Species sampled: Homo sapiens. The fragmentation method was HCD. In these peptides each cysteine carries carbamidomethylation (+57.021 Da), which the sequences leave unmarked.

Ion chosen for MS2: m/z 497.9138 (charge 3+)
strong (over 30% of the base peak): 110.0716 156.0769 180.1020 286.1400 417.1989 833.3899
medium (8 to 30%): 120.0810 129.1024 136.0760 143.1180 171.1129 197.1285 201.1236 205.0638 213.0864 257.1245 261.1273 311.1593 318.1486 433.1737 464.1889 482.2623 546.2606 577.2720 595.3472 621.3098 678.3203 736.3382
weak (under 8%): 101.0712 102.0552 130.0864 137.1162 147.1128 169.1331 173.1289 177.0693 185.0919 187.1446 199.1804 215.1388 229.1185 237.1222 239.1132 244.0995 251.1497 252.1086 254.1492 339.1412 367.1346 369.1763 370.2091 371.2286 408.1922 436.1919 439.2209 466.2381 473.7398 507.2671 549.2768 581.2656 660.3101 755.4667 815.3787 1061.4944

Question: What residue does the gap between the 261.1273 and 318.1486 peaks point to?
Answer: Peak-to-peak difference 57.0213; matches glycine (G), residue mass 57.0215.

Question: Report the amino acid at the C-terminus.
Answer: Histidine [H].

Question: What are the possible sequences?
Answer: IM[+15.9949]GLDLPDGGHLTH
Conf.: 0.99

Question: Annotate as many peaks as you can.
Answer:
ion	m/z
immonium H	110.0716
y1	156.0769
b2-CH4SO	197.1285
y2-H2O	239.1132
internal-GGH	252.1086
b3-CH4SO	254.1492
y2	257.1245
b2	261.1273
internal-GLD	286.1400
y6 2+	311.1593
b3	318.1486
internal-DGGH	367.1346
y3	370.2091
y8-H2O 2+	408.1922
y8 2+	417.1989
internal-M[+15.9949]GLD	433.1737
internal-PDGGH	464.1889
y9 2+	473.7398
b5-CH4SO	482.2623
y4	507.2671
b5	546.2606
internal-PDGGHL	577.2720
b6-CH4SO	595.3472
y6	621.3098
y7	736.3382
y8-H2O	815.3787
y8	833.3899
y10	1061.4944

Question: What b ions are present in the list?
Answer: b2, b3 and b5.

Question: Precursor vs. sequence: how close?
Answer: The m/z should be 497.9135 in theory, so the error is +0.5 ppm.

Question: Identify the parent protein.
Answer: Serine hydroxymethyltransferase, cytosolic (SHMT1, P34896), residues 138 to 151 (not unique: other genes encoding it, 1).